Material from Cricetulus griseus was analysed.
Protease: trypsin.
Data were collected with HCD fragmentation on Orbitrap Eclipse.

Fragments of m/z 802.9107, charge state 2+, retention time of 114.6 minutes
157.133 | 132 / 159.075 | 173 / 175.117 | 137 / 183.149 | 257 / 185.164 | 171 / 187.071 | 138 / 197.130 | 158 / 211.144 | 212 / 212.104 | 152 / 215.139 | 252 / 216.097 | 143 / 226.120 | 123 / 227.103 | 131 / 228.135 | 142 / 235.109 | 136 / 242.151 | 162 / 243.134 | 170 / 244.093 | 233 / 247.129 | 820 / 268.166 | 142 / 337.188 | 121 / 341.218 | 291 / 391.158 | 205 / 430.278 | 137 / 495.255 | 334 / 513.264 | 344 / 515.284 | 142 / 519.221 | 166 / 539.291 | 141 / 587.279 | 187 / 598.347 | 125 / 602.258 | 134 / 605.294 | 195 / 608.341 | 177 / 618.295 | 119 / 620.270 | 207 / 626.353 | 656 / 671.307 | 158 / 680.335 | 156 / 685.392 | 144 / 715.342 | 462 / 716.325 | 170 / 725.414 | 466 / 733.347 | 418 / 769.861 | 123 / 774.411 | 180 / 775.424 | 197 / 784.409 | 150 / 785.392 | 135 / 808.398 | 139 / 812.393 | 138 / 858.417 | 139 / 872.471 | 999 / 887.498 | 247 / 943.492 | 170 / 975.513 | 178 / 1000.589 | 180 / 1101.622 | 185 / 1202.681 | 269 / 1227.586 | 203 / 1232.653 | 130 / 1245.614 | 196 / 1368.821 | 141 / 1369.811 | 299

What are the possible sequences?
- GADFQTLPIGSSAIVE (99%)

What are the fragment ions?
y_2 (247.129), y_8 (775.424), y_9 (872.471), b_3 (244.093), b_4 (391.158), b_5 (519.221), b_6 (620.270), b_7 (733.347), b_9 (943.492), b_13 (1245.614), b_6-H2O (602.258), b_7-H2O (715.342), b_7-NH3 (716.325), b_8-H2O (812.393), a_3 (216.097), internal-PIG (268.166), internal-PIGSSA (513.264)

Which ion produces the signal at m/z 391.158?
The peak at m/z 391.158 belongs to b_4, i.e. the first 4 residues (GADF), charge 1+.

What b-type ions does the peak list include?
b3, b4, b5, b6, b7, b9 and b13.

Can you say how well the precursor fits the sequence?
Error in ppm: -1.6 (calculated m/z 802.9120).

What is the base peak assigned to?
m/z 872.471: y_9, the last 9 residues (PIGSSAIVE), charge 1+.